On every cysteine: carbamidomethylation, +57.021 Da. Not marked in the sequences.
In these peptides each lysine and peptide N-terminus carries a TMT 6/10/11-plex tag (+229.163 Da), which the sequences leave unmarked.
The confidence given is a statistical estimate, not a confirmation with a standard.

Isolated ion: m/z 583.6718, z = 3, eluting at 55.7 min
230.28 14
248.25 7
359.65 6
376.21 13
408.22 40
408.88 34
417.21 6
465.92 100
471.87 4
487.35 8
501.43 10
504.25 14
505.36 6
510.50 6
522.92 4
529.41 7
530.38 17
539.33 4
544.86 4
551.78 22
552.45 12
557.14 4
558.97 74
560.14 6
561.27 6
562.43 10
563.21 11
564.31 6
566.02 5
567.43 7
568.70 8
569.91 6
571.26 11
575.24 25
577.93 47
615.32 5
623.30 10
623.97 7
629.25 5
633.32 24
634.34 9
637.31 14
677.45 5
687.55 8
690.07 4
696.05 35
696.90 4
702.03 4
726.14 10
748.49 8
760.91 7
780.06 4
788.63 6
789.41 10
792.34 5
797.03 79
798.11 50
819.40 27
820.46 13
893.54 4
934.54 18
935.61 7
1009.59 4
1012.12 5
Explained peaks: y1 376.21; b3^2 408.22; b4^2 465.92; y2-17 487.35; b5^2 501.43; y2 504.25; y2+i 505.36; b6^2 558.97; prec-18^3 577.93; y3-18 615.32; b7^2 623.30; y3 633.32; y3+i 634.34; b8^2 687.55; y4 748.49; y5 819.40; y5+i 820.46; y6 934.54; y6+i 935.61
Leading candidate: KLDDADEQK
P(correct): 99%
Alternative assignments: none found
Chemical formula: C67[13C]12H132N15[15N]3O25
Error: +0.6 ppm
Share of listed intensity explained: 46%
Bond coverage: 6 of 8
Source protein: RNA polymerase II-associated protein 3 (PAPYR_7900, A0ABQ8UDA9)
Order taken from the database: K1-D3

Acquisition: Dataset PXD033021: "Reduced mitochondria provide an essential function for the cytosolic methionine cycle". Taxon: Paratrimastix pyriformis. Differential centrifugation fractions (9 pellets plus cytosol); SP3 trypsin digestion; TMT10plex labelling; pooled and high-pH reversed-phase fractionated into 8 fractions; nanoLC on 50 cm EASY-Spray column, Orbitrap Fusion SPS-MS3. The sample: material: cells; tmt channels: differential centrifugation subcellular fractions (LOPIT). Enzyme used for proteolysis: trypsin. Instrument = Orbitrap Fusion; fragmentation = CID. Fragments were measured at unit resolution, so match them within 0.5 m/z.